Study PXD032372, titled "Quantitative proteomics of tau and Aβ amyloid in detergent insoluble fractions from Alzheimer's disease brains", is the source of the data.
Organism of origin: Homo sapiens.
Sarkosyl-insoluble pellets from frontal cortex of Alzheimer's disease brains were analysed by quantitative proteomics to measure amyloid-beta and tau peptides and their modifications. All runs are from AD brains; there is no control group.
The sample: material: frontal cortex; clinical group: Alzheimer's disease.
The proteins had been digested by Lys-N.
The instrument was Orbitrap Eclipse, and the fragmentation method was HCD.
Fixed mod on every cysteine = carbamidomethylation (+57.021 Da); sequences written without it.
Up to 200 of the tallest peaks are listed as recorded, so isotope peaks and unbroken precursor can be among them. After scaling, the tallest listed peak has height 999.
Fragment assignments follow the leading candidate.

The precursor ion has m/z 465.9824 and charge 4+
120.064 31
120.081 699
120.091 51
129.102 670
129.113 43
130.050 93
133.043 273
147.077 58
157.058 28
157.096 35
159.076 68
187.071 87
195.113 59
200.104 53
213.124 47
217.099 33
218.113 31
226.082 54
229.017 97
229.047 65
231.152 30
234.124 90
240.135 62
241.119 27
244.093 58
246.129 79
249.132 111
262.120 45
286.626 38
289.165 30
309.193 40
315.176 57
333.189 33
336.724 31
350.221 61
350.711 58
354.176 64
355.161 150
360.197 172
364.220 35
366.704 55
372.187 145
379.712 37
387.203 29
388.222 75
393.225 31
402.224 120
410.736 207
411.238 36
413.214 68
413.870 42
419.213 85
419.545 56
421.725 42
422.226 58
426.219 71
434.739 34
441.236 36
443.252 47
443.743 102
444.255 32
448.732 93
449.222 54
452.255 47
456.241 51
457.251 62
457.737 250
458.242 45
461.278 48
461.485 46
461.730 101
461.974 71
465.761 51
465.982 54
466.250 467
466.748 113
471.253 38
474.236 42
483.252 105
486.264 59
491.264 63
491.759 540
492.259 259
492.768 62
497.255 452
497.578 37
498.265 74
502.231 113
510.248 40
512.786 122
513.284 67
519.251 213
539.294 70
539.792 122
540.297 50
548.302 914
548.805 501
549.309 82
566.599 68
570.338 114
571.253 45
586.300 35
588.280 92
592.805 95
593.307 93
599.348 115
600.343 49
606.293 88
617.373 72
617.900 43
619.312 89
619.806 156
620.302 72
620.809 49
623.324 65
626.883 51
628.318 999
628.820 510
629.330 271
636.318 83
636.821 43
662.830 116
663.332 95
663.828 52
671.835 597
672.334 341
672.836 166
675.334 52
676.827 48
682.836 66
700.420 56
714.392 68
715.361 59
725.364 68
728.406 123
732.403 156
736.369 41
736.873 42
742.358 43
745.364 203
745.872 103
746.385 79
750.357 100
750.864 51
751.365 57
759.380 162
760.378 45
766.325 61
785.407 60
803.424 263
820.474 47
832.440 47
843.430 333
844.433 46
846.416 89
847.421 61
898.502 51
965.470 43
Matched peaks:
120.081,imm F
129.113,imm R
133.043,imm C(cam)
226.082,internal EN-H2O
234.124,internal NF-CO
240.135,b2-H2O
241.119,b2-NH3
244.093,internal EN
249.132,y4^2+
262.120,internal NF
354.176,b3-H2O
355.161,b3-NH3
360.197,y3
372.187,b3
419.213,y10^3+
419.545,y10^3+ iso1
441.236,y7^2+
461.485,p-H2O^4+
461.730,p-NH3^4+
465.982,p^4+
483.252,y8-NH3^2+
486.264,internal TRLD
491.759,y8^2+
492.259,y8^2+ iso1
497.255,y4
502.231,b4-NH3
519.251,b4
539.294,y9-H2O^2+
539.792,y9-NH3^2+
540.297,y9-NH3^2+ iso1
548.302,y9^2+
548.805,y9^2+ iso1
549.309,y9^2+ iso2
588.280,b5-H2O
606.293,b5
619.312,y10-H2O^2+
619.806,y10-NH3^2+
620.302,y10-NH3^2+ iso1
620.809,y10-NH3^2+ iso2
628.318,y10^2+
628.820,y10^2+ iso1
662.830,y11-H2O^2+
663.332,y11-H2O^2+ iso1
663.828,y11-H2O^2+ iso2
671.835,y11^2+
672.334,y11^2+ iso1
672.836,y11^2+ iso2
682.836,b11^2+
725.364,y6
736.369,y12-H2O^2+
736.873,y12-H2O^2+ iso1
742.358,b12-H2O^2+
745.364,y12^2+
745.872,y12^2+ iso1
766.325,b6
Best hit: KENFSCLTRLDHNRA [0.99]
Modified residues: only the fixed ones
Elemental formula: C77H125N27O25S
Theoretical neutral mass: 1859.9061 Da
Error: -3.0 ppm
Bonds covered: 9 of 14
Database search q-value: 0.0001
Protein match: Malate dehydrogenase, cytoplasmic (MDH1, P40925)
Taxon: Homo sapiens
Residues the ladder does not order: K1-N3, L10-D11, N13-A15